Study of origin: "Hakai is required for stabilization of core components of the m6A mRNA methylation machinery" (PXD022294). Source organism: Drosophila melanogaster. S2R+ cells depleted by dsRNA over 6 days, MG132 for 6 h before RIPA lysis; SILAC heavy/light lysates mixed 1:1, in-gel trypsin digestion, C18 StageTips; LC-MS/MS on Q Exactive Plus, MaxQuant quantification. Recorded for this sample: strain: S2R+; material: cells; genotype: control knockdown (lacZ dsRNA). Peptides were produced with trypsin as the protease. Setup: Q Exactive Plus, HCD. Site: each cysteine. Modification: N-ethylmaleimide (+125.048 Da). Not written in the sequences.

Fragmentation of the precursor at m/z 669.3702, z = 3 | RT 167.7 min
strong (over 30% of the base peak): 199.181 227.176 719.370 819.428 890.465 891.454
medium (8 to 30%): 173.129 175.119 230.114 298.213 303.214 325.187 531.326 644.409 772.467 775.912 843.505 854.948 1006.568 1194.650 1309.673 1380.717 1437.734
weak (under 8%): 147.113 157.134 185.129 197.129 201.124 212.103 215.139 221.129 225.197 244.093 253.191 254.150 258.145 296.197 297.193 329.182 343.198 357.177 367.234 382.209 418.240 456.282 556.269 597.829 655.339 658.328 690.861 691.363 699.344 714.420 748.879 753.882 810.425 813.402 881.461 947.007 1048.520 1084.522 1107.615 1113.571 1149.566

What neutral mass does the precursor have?
2005.089 Da, which is the difference m/z − 1.00728 multiplied by 3.

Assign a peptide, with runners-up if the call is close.
LLAASIGADSTYAQLLDRK 0.99

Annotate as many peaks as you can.
y1 147.11
internal-LA-CO 157.13
internal-SI-CO 173.13
internal-LA 185.13
a2 199.18
internal-SI 201.12
internal-AAS-H2O 212.10
b2 227.18
internal-AAS 230.11
internal-GAD 244.09
internal-SIG 258.15
b3 298.21
y2 303.21
internal-ASIG 329.18
internal-LAAS 343.20
internal-IGAD 357.18
y3 418.24
b5 456.28
y4 531.33
y10^2 597.83
y5 644.41
y11^2 655.34
y12^2 690.86
y12^2 isotope 691.36
y13^2 719.37
y6 772.47
y14^2 775.91
y15-H2O^2 810.43
y15^2 819.43
y7 843.51
y16^2 854.95
y17^2 890.47
y18^2 947.01
y8 1006.57
y9 1107.62
y10 1194.65
y11 1309.67
y12 1380.72
y13 1437.73